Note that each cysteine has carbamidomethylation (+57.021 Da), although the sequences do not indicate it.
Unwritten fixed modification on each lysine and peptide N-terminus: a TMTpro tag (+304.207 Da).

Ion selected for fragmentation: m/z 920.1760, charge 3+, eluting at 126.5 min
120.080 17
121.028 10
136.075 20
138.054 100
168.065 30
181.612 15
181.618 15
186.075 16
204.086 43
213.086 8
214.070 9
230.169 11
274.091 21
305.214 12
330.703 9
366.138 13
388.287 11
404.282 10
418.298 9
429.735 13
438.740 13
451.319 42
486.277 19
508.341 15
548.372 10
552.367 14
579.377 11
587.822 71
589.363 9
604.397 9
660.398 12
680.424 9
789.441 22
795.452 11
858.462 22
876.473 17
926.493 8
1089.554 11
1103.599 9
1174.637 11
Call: VANAESLNAIGVLIYMDQTK (confidence 90%)
Modified residues: only the fixed ones; Calculated monoisotopic mass: 2757.5232 Da; Share of listed intensity explained: 32%; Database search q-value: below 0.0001; Protein match: Transferrin receptor protein 1 (TFRC, P02786); Protein's organism: Homo sapiens; Measured neutral mass: 2757.506 Da; Stretches of unproven order: A2-N3, L7-N8, I10-I14
Ions assigned:
136.075	Imm-Y
305.214	tag ion
404.282	b1
451.319	y1
552.367	y2
589.363	b3
660.398	b4
680.424	y3
789.441	b5
795.452	y4
858.462	b6-H2O
876.473	b6
926.493	y5
1089.554	y6
1103.599	b8
1174.637	b9

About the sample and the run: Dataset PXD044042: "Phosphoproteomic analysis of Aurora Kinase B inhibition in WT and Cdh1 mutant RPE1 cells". The biological material was derived from Homo sapiens. Sample conditions: strain: RPE1; material: cells; tmt mix: wild type and Cdh1 mutant, barasertib and untreated. Digestion was done with trypsin. Mass spectrometer: Orbitrap Eclipse. Fragmentation method: HCD.